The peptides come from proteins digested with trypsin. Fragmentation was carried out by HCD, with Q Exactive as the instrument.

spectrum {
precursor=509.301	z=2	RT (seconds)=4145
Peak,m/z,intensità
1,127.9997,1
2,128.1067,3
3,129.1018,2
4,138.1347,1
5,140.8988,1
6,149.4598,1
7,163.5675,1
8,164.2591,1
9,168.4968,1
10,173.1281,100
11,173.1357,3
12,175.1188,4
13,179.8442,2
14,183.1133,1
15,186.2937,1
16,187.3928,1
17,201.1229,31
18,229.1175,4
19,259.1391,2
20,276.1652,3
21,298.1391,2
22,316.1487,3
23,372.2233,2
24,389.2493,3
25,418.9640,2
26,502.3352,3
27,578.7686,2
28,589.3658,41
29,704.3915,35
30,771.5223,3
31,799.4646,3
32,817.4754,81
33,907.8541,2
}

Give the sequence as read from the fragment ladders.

The precursor ion at m/z 509.301 carries charge 2+, so its neutral mass is 1016.587 Da.

y series from the C-terminal end, starting value H2O + H+ (19.018):
y1 175.1188: +156.1010 = R
y2 276.1652: +101.0464 = T
y3 389.2493: +113.0841 = L/I
y4 502.3352: +113.0859 = L/I
y5 589.3658: +87.0306 = S
y6 704.3915: +115.0257 = D
y7 817.4754: +113.0839 = L/I
From the last y ion up to MH+: 200.12 = a gap (could be L/I + S, or T + V, in either order)

The steps fix <200.12>LDSLLTR, where a mass stands for residues that they leave open. Mass does not tell L from I, so L stands for either.

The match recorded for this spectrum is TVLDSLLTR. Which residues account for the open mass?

TV accounts for the 200.12 gap (calc. 200.116).
Calculated mass 1016.587 Da; observed 1016.587 Da.

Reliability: firm, 99%
Fragment ions: 175.1188 [y1]; 276.1652 [y2]; 389.2493 [y3]; 502.3352 [y4]; 589.3658 [y5]; 704.3915 [y6]; 817.4754 [y7]; 201.1229 [b2]; 259.1391 [y2-17]; 372.2233 [y3-17]; 799.4646 [y7-18]; 183.1133 [b2-18]; 173.1281 [a2]; 229.1175 [internal-LD]; 298.1391 [internal-LDS-18]; 316.1487 [internal-LDS]